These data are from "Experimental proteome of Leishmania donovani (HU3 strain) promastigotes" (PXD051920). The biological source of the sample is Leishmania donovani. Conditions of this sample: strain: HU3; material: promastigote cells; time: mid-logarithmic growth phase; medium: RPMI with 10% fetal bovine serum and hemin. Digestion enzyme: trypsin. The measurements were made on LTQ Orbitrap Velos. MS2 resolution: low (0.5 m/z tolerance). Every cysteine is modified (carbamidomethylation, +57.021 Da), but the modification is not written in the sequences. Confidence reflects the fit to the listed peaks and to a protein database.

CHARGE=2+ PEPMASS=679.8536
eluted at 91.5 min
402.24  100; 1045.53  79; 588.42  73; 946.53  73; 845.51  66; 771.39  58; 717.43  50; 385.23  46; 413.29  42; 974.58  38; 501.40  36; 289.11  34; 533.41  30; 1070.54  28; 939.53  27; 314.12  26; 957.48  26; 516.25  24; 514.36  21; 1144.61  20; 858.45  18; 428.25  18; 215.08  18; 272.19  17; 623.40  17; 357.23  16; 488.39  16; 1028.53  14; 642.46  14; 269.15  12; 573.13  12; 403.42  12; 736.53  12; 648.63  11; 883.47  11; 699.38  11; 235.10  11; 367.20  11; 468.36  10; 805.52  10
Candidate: DVVAEQESVLNR [99%]
Elemental formula: C56H95N17O22; Theoretical neutral mass: 1357.6838 Da; Precursor mass error: +6.5 ppm; Intensity explained: 75%; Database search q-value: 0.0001; Source protein: Prolyl endopeptidase (CGC20_18710, A0A3Q8IJI4); Position in protein: 325-336; Protein's organism: Leishmania donovani; Precursor neutral mass: 1357.693 Da; Stretches of unproven order: D1-V2, N11-R12
Fragment matches: y3 = 402.24, y9 = 1045.53, y5 = 588.42, y7 = 845.51, b7 = 771.39, y6 = 717.43, b4 = 385.23, y8 = 974.58, y4 = 501.40, y2 = 289.11, b10 = 1070.54, b9-H2O = 939.53, b3 = 314.12, b9 = 957.48, b5 = 514.36, y10 = 1144.61, b8 = 858.45, b2 = 215.08, y2-NH3 = 272.19, a4 = 357.23, y9-NH3 = 1028.53, b6 = 642.46, y10++ = 573.13, y3 isotope = 403.42, y6-H2O = 699.38, b4-H2O = 367.20